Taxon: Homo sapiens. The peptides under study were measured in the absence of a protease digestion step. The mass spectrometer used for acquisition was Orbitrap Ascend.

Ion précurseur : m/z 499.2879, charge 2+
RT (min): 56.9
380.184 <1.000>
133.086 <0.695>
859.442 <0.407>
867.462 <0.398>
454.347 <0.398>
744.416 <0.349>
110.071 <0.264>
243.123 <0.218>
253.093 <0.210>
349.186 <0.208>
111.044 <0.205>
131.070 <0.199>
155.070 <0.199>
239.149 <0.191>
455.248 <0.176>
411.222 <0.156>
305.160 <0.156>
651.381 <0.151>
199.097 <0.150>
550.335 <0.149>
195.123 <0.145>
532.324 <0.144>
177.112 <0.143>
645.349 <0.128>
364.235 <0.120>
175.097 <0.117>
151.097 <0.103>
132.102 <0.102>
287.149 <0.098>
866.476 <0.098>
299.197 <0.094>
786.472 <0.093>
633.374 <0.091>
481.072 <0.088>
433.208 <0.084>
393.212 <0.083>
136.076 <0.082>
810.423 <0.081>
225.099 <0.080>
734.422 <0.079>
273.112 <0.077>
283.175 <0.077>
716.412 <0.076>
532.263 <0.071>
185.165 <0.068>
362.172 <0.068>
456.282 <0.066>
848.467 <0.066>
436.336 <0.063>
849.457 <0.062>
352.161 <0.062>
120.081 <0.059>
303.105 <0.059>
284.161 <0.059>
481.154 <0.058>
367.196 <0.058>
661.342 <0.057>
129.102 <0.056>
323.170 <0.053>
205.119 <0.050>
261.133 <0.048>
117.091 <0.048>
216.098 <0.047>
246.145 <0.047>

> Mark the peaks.
132.102 -> y1, 246.145 -> y2, 364.235 -> b3, 550.335 -> b5, 651.381 -> b6, 866.476 -> b8, 867.462 -> y8-NH3, 532.324 -> b5-H2O, 633.374 -> b6-H2O, 734.422 -> b7-H2O, 848.467 -> b8-H2O, 110.071 -> immonium H

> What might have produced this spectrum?
ILHSVTTNL (prob. 0.99)

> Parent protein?
Protein NEDD1 (NEDD1, Q8NHV4), residues 144 to 152.

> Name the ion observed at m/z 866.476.
m/z 866.476, ion b8, the first 8 residues (ILHSVTTN), charge 1+.